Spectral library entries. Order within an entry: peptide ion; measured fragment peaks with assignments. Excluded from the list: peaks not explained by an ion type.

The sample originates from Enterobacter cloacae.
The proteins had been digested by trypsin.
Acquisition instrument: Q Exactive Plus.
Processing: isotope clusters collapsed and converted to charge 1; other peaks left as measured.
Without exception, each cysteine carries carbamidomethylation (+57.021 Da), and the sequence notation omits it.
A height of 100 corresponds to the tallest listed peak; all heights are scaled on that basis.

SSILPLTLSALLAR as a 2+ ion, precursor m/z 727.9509
175.07 2 b2
175.12 2 y1
183.15 5 int. LP-28
211.14 4 int. LP
270.15 32 b3-18
288.16 20 b3
312.19 2 int. PLT
373.25 1 a4
401.24 2 b4
543.36 2 y5
630.39 8 y6
743.48 7 y7
844.53 15 y8
957.61 6 y9
1036.65 6 y10-18
1054.66 100 y10
1167.75 8 y11
Confidence in the match: confident